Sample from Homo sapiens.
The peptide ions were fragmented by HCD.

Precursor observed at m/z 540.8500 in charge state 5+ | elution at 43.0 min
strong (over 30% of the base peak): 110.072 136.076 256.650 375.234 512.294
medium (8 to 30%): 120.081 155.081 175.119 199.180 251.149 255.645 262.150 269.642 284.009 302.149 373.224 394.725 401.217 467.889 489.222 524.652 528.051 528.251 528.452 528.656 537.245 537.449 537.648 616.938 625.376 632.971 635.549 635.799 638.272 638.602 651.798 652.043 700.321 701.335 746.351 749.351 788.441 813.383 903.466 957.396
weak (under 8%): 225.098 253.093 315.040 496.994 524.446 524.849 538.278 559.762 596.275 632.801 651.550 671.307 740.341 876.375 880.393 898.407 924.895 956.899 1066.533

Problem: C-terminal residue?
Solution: The residue is arginine (R).

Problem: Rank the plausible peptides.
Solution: PGFVHSDGTISHHDM[Oxidation]YDYLHLSR (prob. 0.99)

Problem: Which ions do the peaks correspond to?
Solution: 110.07 imm(H), 120.08 imm(F), 136.08 imm(Y), 155.08 b(2), 175.12 y(1), 225.10 HS internal, 251.15 LH internal, 253.09 HD internal, 256.65 y(4)^2+, 262.15 y(2), 269.64 b(5)^2+, 302.15 b(3), 373.22 a(4), 375.23 y(3), 394.73 y(6)^2+, 401.22 b(4), 489.22 y(11)^3+, 512.29 y(4), 528.05 precursor-CH4SO^5+, 528.25 precursor-CH4SO^5+ isotope, 528.45 precursor-CH4SO^5+ 2nd isotope, 528.66 precursor-CH4SO^5+ 3rd isotope, 537.25 precursor-H2O^5+, 537.45 precursor-NH3^5+, 537.65 precursor-NH3^5+ isotope, 538.28 b(5), 625.38 y(5), 638.27 b(17)^3+, 638.60 b(17)^3+ isotope, 740.34 b(7), 788.44 y(6), 880.39 b(9)-H2O, 898.41 b(9), 903.47 y(7), 956.90 b(17)^2+, 957.40 b(17)^2+ isotope, 1066.53 y(8)

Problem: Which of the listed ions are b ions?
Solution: b2, b3, b4, b5, b7, b9 and b17.

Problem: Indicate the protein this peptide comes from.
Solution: Platelet-activating factor acetylhydrolase IB subunit alpha1 (PAFAH1B3, Q15102), residues 176 to 198.

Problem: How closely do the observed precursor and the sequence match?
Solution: theoretical_mz=540.8510; error=-1.9 ppm.

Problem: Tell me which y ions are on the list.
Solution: y1, y2, y3, y4, y5, y6, y7, y8 and y11.